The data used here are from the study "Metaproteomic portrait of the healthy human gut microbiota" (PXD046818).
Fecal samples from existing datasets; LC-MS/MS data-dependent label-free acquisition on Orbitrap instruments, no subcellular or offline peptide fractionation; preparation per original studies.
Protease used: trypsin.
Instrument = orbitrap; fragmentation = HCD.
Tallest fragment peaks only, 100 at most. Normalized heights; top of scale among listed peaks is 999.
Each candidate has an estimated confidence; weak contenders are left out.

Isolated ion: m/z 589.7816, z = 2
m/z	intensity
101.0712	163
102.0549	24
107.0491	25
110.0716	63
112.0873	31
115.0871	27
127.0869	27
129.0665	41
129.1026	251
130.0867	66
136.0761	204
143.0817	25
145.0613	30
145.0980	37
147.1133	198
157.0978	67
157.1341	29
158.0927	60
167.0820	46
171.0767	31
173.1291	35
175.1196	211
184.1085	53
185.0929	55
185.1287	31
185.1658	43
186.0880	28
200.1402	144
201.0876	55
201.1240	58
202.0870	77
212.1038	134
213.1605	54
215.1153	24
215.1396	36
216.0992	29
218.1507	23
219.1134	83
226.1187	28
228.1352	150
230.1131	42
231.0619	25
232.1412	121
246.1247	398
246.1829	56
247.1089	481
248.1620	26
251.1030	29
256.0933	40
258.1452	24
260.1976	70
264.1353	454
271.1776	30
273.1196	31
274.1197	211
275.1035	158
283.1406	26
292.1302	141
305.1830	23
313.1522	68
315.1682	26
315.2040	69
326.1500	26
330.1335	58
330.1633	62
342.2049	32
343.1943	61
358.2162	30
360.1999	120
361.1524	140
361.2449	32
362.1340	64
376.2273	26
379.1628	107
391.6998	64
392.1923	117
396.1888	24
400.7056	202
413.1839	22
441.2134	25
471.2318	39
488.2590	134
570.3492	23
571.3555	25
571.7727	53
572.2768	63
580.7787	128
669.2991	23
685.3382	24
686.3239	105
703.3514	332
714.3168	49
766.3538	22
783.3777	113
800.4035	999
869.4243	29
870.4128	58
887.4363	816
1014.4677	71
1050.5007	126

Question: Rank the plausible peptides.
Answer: QYSPNTQQGR (secure)

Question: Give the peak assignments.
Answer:
101.07	a(1)
112.09	imm R-NH3
136.08	imm Y
157.10	SP-CO internal
158.09	y(1)-NH3
167.08	SP-H2O internal
175.12	y(1)
184.11	PN-CO internal
185.09	SP internal
186.09	QG internal
212.10	PN internal
215.12	y(2)-NH3
216.10	NT internal
230.11	TQ internal
232.14	y(2)
251.10	YS internal
264.14	a(2)
274.12	b(2)-H2O
275.10	b(2)-NH3
292.13	b(2)
313.15	PNT internal
360.20	y(3)
361.15	b(3)-H2O
362.13	b(3)-NH3
379.16	b(3)
391.70	y(7)-H2O 2+
392.19	y(7)-NH3 2+
400.71	y(7) 2+
441.21	PNTQ internal
471.23	y(4)-NH3
488.26	y(4)
572.28	y(5)-NH3
580.78	parent-H2O 2+
685.34	y(6)-H2O
686.32	y(6)-NH3
703.35	y(6)
783.38	y(7)-NH3
800.40	y(7)
869.42	y(8)-H2O
870.41	y(8)-NH3
887.44	y(8)
1050.50	y(9)

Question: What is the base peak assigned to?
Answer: The annotation at m/z 800.4035 is y(7), which stands for the last 7 residues (PNTQQGR), charge 1+.

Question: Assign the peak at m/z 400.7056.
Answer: m/z: 400.7056 | Ion: y(7) 2+ | Description: the last 7 residues (PNTQQGR), charge 2+

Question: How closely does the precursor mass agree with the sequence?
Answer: The computed m/z is 589.7811; the error is therefore +0.9 ppm.